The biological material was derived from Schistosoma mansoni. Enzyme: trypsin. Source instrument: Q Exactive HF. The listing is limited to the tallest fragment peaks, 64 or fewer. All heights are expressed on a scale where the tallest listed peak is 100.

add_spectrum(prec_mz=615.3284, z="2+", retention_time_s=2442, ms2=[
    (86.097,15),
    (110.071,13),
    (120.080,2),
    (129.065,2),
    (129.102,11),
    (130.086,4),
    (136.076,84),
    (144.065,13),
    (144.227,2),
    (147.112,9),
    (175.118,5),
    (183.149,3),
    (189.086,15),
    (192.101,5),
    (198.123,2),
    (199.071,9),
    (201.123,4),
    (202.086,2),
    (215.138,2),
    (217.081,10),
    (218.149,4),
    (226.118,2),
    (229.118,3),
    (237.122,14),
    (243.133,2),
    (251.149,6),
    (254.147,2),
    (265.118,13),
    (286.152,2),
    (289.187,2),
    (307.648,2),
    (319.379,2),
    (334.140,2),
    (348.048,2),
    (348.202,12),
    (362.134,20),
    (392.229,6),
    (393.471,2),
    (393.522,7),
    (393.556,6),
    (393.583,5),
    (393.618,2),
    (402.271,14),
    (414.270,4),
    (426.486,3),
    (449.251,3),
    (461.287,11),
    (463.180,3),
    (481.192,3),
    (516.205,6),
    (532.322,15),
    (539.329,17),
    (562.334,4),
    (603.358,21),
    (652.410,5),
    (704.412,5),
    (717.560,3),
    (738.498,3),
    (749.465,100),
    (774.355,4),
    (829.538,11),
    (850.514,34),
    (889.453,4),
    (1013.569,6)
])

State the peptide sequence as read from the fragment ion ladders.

The uncharged mass of the precursor at m/z 615.3284 (2+) is 1228.642 Da.

Reading from the C-terminal end, the y series starts at water plus a proton (19.018):
y1 147.112: +128.094 = K
y2 218.149: +71.037 = A
y3 289.187: +71.038 = A
y4 402.271: +113.084 = L/I
y5 539.329: +137.058 = H
y6 652.410: +113.081 = L/I
y7 749.465: +97.055 = P
y8 850.514: +101.049 = T
y9 1013.569: +163.055 = Y
Taking the last y ion from MH+ leaves 216.08 = a mass that would fit D + T, or E + S

b ions in order from the N-terminus, measured from a proton (1.007):
b2 217.081: +216.074 = a mass that would fit D + T, or E + S
b4 481.192: +264.111 = a mass that would fit T + Y

What the steps support is [gap 216.074]YTPLHLAAK; they leave the rest open. Each L may be isoleucine.

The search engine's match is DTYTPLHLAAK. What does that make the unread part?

216.074 = DT (calculated 216.075)
Calculated mass 1228.645 Da; observed 1228.642 Da.

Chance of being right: 99%
Peaks accounted for: 749.465 = y7, 136.076 = imm Y, 850.514 = y8, 603.358 = int PLHLAA, 362.134 = b3-H2O, 539.329 = y5, 86.097 = imm L/I, 532.322 = int PLHLA, 189.086 = a2, 402.271 = y4, 237.122 = int TY-CO, 265.118 = int TY, 110.071 = imm H, 348.202 = int PLH, 461.287 = int PLHL, 129.102 = y1-H2O, 217.081 = b2, 147.112 = y1, 199.071 = b2-H2O, 251.149 = int LH, 1013.569 = y9, 652.410 = y6, 130.086 = y1-NH3, 218.149 = y2, 201.123 = y2-NH3, 449.251 = int TPLH, 481.192 = b4, 463.180 = b4-H2O, 289.187 = y3